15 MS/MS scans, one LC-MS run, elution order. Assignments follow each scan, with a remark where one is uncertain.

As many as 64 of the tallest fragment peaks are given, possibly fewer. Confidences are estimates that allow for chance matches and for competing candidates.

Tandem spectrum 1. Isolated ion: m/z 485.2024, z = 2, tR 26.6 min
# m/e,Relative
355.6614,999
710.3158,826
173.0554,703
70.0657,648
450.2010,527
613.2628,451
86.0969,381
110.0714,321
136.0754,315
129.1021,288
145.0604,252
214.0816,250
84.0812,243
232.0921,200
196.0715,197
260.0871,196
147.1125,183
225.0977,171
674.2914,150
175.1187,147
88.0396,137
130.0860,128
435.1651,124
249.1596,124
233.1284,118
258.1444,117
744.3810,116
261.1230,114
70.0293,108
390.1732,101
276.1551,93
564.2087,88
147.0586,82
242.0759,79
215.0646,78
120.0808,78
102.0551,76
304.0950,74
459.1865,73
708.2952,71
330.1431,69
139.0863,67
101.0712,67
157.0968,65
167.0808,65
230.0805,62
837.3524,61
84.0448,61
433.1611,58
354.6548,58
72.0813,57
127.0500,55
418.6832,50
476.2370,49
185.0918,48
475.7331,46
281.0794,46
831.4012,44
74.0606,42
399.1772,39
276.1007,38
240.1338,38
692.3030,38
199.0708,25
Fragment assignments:
147.1125  y1 +K
276.1551  y2 +E
450.2010  y3 +C[Propionamide]
613.2628  y4 +Y
710.3158  y5 +P
355.6614  y5^2
399.1772  y6^2 +S
173.0554  b2 +DG
260.0871  b3 +S
129.1021  y1-H2O
130.0860  y1-NH3
258.1444  y2-H2O
692.3030  y5-H2O
390.1732  y6-H2O^2
418.6832  y7-H2O^2
242.0759  b3-H2O
88.0396  a1
145.0604  a2
232.0921  a3
157.0968  int SP-CO
167.0808  int SP-H2O
185.0918  int SP
233.1284  int PY-CO
261.1230  int PY
276.1007  int C[Propionamide]E-CO
304.0950  int C[Propionamide]E
435.1651  int PYC[Propionamide]
564.2087  int PYC[Propionamide]E
70.0657  imm P
84.0448  imm E-H2O
84.0812  imm K-NH3
102.0551  imm E
136.0754  imm Y
Best hit: DGSPYC[Propionamide]EK
Confidence: probable, 90%
Chemical formula: C40H60N10O16S; Theoretical neutral mass: 968.3909 Da; Observed mass: 968.390 Da

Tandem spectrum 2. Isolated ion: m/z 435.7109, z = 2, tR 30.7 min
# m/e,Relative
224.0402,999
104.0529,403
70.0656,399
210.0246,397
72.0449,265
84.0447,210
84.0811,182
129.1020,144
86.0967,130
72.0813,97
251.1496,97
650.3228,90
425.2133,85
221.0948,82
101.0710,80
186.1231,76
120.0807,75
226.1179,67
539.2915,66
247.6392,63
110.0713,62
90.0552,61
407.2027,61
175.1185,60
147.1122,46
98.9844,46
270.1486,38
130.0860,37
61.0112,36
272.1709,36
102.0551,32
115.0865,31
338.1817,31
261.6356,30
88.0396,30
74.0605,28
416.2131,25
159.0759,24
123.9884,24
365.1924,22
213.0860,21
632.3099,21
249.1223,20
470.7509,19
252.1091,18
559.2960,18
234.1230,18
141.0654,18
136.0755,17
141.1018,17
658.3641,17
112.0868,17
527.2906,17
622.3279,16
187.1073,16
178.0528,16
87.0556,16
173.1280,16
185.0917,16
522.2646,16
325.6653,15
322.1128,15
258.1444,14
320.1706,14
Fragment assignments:
90.0552  y1 +A
221.0948  y2 +M
251.1496  b2 +LH
338.1817  b3 +S
425.2133  b4 +S
522.2646  b5 +P
261.6356  b5^2
650.3228  b6 +Q
325.6653  b6^2
72.0449  y1-H2O
320.1706  b3-H2O
407.2027  b4-H2O
632.3099  b6-H2O
622.3279  a6
70.0656  imm P
84.0447  imm Q-NH3
86.0967  imm L/I
101.0710  imm Q
104.0529  imm M
110.0713  imm H
Best hit: LHSSPQMA
Confidence: favoured, 80%
Lower-ranked matches: other [outside chance, 20%]
Observed mass: 869.407 Da

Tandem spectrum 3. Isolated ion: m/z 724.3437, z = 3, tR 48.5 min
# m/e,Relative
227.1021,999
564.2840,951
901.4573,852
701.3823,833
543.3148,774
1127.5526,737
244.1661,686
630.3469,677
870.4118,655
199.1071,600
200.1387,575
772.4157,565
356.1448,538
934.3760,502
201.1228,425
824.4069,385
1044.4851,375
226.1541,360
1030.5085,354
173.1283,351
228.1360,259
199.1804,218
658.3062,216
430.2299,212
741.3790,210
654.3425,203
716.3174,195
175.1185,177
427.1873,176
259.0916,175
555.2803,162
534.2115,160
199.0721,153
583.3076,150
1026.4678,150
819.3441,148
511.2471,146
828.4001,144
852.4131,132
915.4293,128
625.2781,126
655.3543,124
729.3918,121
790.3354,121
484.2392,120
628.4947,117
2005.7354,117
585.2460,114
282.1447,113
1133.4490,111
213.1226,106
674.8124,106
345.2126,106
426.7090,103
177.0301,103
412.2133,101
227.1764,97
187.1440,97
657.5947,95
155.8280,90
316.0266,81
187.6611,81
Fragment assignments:
244.1661  y2 +PK
345.2126  y3 +T
543.3148  y5 +PT
630.3469  y6 +S
701.3823  y7 +A
772.4157  y8 +A
901.4573  y9 +E
1030.5085  y10 +E
1127.5526  y11 +P
564.2840  y11^2
658.3062  b6
828.4001  b8 +VA
915.4293  b9 +S
1044.4851  b10 +E
226.1541  y2-H2O
555.2803  y11-H2O^2
511.2471  b5-H2O
1026.4678  b10-H2O
199.1071  int PT
227.1021  int EP
259.0916  int EE
356.1448  int EPE
484.2392  int PKEE
583.3076  int PKEEV
654.3425  int PKEEVA
Best hit: SSPKEEVASEPEEAASPTTPK
Confidence: probable, 90%
Chemical formula: C91H147N23O38; Theoretical neutral mass: 2170.0277 Da; Observed mass: 2170.009 Da

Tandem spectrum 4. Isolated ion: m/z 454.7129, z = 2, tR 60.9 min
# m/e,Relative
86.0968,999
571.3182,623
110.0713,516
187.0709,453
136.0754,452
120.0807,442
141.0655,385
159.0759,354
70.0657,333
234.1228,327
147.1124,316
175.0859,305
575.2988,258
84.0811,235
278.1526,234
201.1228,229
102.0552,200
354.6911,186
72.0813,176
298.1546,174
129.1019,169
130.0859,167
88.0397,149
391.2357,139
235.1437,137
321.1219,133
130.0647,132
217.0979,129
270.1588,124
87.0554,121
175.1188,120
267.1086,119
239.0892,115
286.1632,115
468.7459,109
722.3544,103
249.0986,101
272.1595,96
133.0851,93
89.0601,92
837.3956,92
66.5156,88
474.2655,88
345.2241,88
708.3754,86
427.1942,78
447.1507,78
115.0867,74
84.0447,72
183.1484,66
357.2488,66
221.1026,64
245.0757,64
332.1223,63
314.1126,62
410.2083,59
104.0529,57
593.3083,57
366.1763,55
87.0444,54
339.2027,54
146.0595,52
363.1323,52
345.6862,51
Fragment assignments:
147.1124  y1 +K
278.1526  y2 +M
391.2357  y3 +L
593.3083  y4 +W[Oxidation]
722.3544  y5 +E
187.0709  b2 +AD
129.1019  y1-H2O
130.0859  y1-NH3
575.2988  y4-H2O
159.0759  a2
447.1507  int DEW[Oxidation]
84.0447  imm E-H2O
84.0811  imm K-NH3
86.0968  imm L/I
88.0397  imm D
102.0552  imm E
104.0529  imm M
Best hit: ADEW[Oxidation]LMK
Confidence: probable, 90%
Chemical formula: C40H61N9O13S; Theoretical neutral mass: 907.4110 Da; Observed mass: 907.411 Da

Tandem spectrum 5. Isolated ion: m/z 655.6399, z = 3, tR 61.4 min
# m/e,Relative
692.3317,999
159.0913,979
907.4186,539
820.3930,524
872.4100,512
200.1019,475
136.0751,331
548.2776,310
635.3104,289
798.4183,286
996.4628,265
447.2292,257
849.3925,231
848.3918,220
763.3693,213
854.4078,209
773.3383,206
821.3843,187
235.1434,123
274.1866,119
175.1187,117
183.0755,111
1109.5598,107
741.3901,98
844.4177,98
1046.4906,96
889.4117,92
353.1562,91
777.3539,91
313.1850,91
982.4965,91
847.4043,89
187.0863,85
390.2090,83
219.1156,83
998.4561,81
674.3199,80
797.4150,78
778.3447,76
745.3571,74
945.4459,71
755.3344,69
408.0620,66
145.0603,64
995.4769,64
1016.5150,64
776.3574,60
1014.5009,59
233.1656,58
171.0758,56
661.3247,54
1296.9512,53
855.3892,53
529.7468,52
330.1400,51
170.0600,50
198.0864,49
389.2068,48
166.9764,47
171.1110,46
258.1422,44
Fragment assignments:
175.1187  y1 +R
390.2090  y3 +SQ
447.2292  y4 +G
548.2776  y5 +T
635.3104  y6 +S
692.3317  y7 +G
763.3693  y8 +A
820.3930  y9 +G
907.4186  y10 +S
847.4043  y19^2
773.3383  b10
872.4100  b11 +V
674.3199  y7-H2O
745.3571  y8-H2O
889.4117  y10-H2O
755.3344  b10-H2O
855.3892  b11-NH3
844.4177  a11
145.0603  int SG
159.0913  imm W
Best hit: VN[Deamidated]GVSSGGGGVWSGAGSTGSQR
Confidence: probable, 90%
Chemical formula: C79H125N27O32; Theoretical neutral mass: 1963.8984 Da; Protein's organism: Mus musculus; Observed mass: 1963.898 Da

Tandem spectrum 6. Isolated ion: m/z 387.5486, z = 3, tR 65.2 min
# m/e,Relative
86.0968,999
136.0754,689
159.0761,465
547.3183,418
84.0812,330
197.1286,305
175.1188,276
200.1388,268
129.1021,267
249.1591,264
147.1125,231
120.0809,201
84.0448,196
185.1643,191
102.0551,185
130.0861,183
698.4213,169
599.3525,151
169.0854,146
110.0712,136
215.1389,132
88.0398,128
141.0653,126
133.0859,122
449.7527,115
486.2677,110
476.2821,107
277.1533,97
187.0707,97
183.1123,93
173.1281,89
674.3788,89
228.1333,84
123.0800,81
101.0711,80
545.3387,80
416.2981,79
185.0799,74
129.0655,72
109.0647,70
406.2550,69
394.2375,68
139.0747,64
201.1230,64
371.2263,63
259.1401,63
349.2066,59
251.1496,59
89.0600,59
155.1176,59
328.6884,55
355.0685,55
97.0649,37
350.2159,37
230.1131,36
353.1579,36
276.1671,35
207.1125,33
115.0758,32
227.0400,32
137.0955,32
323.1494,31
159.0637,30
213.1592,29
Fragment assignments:
147.1125  y1 +K
349.2066  y3 +TT
486.2677  y4 +H
599.3525  y5 +L
698.4213  y6 +V
406.2550  y7^2 +L
187.0707  b2 +DA
129.1021  y1-H2O
130.0861  y1-NH3
88.0398  a1
159.0761  a2
350.2159  int VLH
84.0812  imm K-NH3
86.0968  imm L/I
110.0712  imm H
136.0754  imm Y
Best hit: DAYLVLHTTK
Confidence: secure, 98%
Chemical formula: C53H85N13O16; Theoretical neutral mass: 1159.6237 Da; Protein's organism: Mus musculus; Observed mass: 1159.624 Da; Specificity: one end was not made by the enzyme

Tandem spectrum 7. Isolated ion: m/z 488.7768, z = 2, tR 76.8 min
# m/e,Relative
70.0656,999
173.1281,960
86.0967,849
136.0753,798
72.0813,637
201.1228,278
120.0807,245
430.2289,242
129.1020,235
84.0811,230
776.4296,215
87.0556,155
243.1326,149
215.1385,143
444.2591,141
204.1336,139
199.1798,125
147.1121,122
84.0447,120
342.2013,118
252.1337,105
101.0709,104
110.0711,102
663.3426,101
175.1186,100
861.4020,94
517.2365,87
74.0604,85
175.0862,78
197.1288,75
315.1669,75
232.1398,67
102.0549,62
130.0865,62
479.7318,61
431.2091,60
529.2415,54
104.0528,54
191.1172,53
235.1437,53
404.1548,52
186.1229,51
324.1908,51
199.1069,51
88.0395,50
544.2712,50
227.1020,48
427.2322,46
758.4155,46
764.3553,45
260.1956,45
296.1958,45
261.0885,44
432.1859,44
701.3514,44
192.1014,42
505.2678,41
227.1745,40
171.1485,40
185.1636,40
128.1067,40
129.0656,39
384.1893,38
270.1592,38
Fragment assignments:
147.1121  y1 +K
260.1956  y2 +I
663.3426  y5 +SNW[Oxidation]
776.4296  y6 +I
201.1228  b2 +TV
129.1020  y1-H2O
130.0865  y1-NH3
444.2591  y3-H2O
758.4155  y6-H2O
296.1958  b3-H2O
74.0604  a1
173.1281  a2
315.1669  int ISN
404.1548  int SNW[Oxidation]
517.2365  int ISNW[Oxidation]
72.0813  imm V
84.0811  imm K-NH3
86.0967  imm L/I
87.0556  imm N
Best hit: TVISNW[Oxidation]IK
Confidence: uncertain, 60%
Lower-ranked matches: other [uncertain, 40%]
Observed mass: 975.539 Da

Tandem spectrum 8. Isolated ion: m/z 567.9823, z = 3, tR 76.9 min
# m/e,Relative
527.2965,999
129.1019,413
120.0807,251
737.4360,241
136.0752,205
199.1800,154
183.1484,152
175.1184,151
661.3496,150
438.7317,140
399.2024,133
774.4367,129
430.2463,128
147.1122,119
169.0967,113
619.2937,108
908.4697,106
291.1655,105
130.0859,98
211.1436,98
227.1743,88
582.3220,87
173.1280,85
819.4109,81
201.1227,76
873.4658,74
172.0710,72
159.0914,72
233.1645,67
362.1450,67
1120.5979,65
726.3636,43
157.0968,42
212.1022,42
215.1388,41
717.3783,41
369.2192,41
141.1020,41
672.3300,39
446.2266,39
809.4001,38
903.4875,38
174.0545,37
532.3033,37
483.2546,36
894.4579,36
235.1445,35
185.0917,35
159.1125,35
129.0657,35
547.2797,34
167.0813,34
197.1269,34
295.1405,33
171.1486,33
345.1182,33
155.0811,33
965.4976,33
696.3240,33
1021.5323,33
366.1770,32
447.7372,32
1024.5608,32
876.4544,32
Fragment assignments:
147.1122  y1 +K
430.2463  y3 +PW
527.2965  y4 +P
737.4360  y6 +PL
369.2192  y6^2
1120.5979  y11
185.0917  b2 +PS
582.3220  b6
894.4579  b10
447.7372  b10^2
965.4976  b11 +A
483.2546  b11^2
129.1019  y1-H2O
130.0859  y1-NH3
167.0813  b2-H2O
876.4544  b10-H2O
438.7317  b10-H2O^2
157.0968  a2
212.1022  int PGG
159.0914  imm W
Best hit: PSTKPAPGGTAPLPPWK
Confidence: probable, 90%
Chemical formula: C80H124N20O21; Theoretical neutral mass: 1700.9250 Da; Protein's organism: Mus musculus; Observed mass: 1700.925 Da

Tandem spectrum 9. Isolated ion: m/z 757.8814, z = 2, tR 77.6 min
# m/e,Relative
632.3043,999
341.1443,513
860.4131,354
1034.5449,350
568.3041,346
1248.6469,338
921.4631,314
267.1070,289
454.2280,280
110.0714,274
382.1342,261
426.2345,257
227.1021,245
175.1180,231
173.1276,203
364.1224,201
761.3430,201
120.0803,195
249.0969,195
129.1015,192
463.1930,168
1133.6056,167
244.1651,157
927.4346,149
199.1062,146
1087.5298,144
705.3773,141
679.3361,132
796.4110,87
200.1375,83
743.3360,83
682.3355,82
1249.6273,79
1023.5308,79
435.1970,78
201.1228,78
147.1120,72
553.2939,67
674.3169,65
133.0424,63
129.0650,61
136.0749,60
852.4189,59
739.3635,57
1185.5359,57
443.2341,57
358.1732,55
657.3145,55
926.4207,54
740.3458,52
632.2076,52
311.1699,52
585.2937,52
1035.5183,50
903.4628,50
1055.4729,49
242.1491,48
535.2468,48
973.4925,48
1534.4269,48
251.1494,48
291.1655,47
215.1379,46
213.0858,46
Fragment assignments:
147.1120  y1 +K
291.1655  y3 +SG
535.2468  y5 +PM[Oxidation]
632.3043  y6 +P
761.3430  y7 +E
860.4131  y8 +V
973.4925  y9 +I
1087.5298  y10 +N
657.3145  y12^2 +PE
201.1228  b2 +SL
129.1015  y1-H2O
568.3041  y6-CH4SO
743.3360  y7-H2O
796.4110  y8-CH4SO
1249.6273  y12-CH4SO
173.1276  a2
341.1443  int PEN
454.2280  int LPEN
553.2939  int PENIV
682.3355  int PENIVE
Best hit: SLPENIVEPPM[Oxidation]SGK via the M+1 peak
Confidence: probable, 95%
Chemical formula: C65H108N16O23S; Theoretical neutral mass: 1512.7494 Da; Protein's organism: Mus musculus; Observed mass: 1513.748 Da (M+1 peak)

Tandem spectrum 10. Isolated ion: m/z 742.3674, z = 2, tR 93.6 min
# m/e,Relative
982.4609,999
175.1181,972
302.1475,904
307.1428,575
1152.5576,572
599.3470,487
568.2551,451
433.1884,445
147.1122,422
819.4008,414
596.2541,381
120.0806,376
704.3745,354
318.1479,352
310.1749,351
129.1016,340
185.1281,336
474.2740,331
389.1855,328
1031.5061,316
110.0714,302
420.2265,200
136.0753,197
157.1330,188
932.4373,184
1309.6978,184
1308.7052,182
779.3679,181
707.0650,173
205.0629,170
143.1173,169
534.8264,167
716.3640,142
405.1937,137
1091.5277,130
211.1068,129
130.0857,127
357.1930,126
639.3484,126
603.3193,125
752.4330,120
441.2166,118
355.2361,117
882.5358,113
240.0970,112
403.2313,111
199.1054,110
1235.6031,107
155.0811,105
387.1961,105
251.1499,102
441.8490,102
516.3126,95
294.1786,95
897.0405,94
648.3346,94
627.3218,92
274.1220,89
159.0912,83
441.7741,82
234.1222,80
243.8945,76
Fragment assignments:
147.1122  y1 +K
307.1428  y2 +C[Carbamidomethyl]
420.2265  y3 +L
704.3745  y6 +GQV
819.4008  y7 +N[Deamidated]
982.4609  y8 +Y
185.1281  b2 +AL
389.1855  b4 +M[Oxidation]G
129.1016  y1-H2O
130.0857  y1-NH3
1235.6031  y11-CH4SO
716.3640  b7-CH4SO
157.1330  a2
318.1479  int LM[Oxidation]G
136.0753  imm Y
Best hit: ALM[Oxidation]GLYN[Deamidated]GQVLC[Carbamidomethyl]K
Confidence: secure, 99%
Chemical formula: C64H106N16O20S2; Theoretical neutral mass: 1482.7211 Da; Protein's organism: Mus musculus; Observed mass: 1482.720 Da

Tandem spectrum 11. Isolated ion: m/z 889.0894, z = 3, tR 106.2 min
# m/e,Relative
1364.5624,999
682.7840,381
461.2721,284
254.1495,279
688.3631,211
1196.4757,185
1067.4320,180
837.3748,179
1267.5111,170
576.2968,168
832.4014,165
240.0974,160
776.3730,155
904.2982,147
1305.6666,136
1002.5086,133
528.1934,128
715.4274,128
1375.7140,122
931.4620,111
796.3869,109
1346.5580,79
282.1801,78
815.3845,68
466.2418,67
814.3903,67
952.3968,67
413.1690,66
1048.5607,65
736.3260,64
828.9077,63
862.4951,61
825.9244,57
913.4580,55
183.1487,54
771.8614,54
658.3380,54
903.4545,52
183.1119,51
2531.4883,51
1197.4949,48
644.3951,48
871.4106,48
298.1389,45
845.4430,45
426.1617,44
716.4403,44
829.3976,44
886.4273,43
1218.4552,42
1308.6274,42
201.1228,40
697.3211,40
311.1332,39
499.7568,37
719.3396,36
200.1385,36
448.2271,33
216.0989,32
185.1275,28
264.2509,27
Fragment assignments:
461.2721  y4
576.2968  y5 +N[Deamidated]
736.3260  y6 +C[Carbamidomethyl]
837.3748  y7 +T
952.3968  y8 +D
1067.4320  y9 +D
1196.4757  y10 +E
1267.5111  y11 +A
1364.5624  y12 +P
682.7840  y12^2
832.4014  b8
931.4620  b9 +V
1002.5086  b10 +A
1346.5580  y12-H2O
814.3903  b8-H2O
815.3845  b8-NH3
913.4580  b9-H2O
183.1119  int SL-H2O
185.1275  int AL
201.1228  int SL
216.0989  int SQ
298.1389  int PAE
413.1690  int PAED
528.1934  int PAEDD
Best hit: VSTTENSLVALSVPAEDDTC[Carbamidomethyl]N[Deamidated]SQVK
Confidence: probable, 95%
Chemical formula: C109H181N29O46S; Theoretical neutral mass: 2664.2436 Da; Protein's organism: Mus musculus; Observed mass: 2664.246 Da

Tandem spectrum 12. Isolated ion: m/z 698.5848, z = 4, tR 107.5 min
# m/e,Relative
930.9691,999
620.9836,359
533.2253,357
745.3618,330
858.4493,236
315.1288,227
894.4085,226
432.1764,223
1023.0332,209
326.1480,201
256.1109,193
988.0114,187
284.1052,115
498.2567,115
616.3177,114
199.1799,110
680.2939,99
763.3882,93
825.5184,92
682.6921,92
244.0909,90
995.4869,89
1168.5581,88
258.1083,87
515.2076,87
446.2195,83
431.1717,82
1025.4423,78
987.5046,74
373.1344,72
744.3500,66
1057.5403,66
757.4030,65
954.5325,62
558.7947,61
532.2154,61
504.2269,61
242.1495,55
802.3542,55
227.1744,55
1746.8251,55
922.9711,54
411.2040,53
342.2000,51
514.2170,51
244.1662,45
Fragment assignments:
446.2195  y3 +PC[Carbamidomethyl]R[Methyl]
616.3177  y5 +GL
745.3618  y6 +E
858.4493  y7 +L
498.2567  y8^2 +H
930.9691  y16^2
620.9836  y16^3
987.5046  y17^2 +L
1023.0332  y18^2 +A
763.3882  y20^3 +NE
258.1083  b3 +DAA
373.1344  b4 +D
244.0909  int NE
315.1288  int NEA
Best hit: DAADMNEALPGERPDTIHLEGLPC[Carbamidomethyl]R[Methyl]
Confidence: outside chance, 35%
Lower-ranked matches: other [favoured, 65%]
Observed mass: 2790.310 Da

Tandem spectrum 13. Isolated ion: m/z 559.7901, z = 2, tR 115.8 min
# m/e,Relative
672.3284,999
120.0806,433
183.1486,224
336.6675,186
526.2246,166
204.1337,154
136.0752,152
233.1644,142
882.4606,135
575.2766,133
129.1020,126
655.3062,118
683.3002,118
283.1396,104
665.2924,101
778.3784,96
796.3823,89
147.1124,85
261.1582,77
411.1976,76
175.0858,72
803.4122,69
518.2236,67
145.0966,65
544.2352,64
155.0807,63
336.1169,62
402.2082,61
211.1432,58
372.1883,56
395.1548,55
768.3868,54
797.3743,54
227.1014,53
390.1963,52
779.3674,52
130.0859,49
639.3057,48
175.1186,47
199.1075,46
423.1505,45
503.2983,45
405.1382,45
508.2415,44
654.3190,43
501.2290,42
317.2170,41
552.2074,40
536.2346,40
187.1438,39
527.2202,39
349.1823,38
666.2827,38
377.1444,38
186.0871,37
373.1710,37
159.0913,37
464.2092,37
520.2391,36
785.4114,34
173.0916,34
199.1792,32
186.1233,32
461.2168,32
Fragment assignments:
147.1124  y1 +K
204.1337  y2 +G
317.2170  y3 +I
503.2983  y4 +W
803.4122  y6 +HY
402.2082  y6^2
129.1020  y1-H2O
130.0859  y1-NH3
186.1233  y2-H2O
136.0752  imm Y
159.0913  imm W
Best hit: SDLHYWIGK
Confidence: favoured, 75%
Lower-ranked matches: other [outside chance, 25%]
Observed mass: 1117.566 Da

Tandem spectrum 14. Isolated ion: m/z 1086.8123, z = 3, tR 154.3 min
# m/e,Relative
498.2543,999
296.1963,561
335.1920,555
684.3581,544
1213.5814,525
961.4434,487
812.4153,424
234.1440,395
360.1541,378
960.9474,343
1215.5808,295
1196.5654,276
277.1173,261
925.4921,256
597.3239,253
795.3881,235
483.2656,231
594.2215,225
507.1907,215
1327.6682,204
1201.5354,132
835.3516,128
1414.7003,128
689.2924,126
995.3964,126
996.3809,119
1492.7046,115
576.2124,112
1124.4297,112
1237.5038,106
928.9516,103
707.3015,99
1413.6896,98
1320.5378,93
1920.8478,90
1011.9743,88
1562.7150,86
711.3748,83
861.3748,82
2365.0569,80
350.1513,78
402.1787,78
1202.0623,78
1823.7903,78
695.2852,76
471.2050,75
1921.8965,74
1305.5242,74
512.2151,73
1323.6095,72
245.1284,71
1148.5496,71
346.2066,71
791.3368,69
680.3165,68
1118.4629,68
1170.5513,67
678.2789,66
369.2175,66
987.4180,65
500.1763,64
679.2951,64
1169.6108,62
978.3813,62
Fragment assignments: -
Best hit: not identified
Observed mass: 3257.415 Da

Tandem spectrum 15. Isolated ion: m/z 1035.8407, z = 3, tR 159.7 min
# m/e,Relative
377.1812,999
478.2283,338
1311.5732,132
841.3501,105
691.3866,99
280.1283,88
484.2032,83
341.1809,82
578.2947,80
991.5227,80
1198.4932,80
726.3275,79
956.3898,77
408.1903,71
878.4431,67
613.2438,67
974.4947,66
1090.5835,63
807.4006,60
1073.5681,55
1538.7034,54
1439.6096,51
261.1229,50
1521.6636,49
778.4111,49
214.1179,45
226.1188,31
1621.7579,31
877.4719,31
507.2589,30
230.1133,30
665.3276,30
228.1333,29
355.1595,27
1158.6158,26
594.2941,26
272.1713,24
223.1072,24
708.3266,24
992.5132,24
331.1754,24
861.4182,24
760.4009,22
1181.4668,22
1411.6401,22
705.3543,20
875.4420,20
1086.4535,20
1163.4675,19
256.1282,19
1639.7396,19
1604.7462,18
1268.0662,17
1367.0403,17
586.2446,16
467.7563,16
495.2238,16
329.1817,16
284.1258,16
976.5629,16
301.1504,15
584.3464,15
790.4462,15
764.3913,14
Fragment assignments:
223.1072  y2 +GF
280.1283  y3 +G
377.1812  y4 +P
478.2283  y5 +T
705.3543  y7 +QV
214.1179  b2 +NV
301.1504  b3 +S
708.3266  b6 +PYF
807.4006  b7 +V
878.4431  b8 +A
991.5227  b9 +L
1090.5835  b10 +V
284.1258  b3-NH3
861.4182  b8-NH3
974.4947  b9-NH3
1073.5681  b10-NH3
226.1188  int PQ
228.1333  int NI
256.1282  int TPG
261.1229  int PY
329.1817  int QVT
355.1595  int PQE
408.1903  int PYF
484.2032  int PQEE
495.2238  int SPYF
507.2589  int PYFV
578.2947  int PYFVA
613.2438  int PQEEE
726.3275  int PQEEEL
Best hit: NVSPYFVALVPQEEELDDQNIQVTPGGF
Confidence: probable, 90%
Chemical formula: C140H209N33O47; Theoretical neutral mass: 3104.4979 Da; Protein's organism: Mus musculus; Observed mass: 3104.500 Da; Specificity: one end was not made by the enzyme

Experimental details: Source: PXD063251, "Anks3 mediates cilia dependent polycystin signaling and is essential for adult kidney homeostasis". Sample species: Mus musculus. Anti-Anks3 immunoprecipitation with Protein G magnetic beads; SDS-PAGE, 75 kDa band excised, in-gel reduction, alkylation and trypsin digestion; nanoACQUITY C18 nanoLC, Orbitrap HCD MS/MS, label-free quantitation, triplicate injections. Experimental condition: strain: Pkd1 flox/flox; Pax8rtTA; TetOCre; material: primary kidney cell culture; extract: anti-Anks3 immunoprecipitate, 75 kDa gel band. The digesting enzyme was trypsin. Measured on Q Exactive Plus.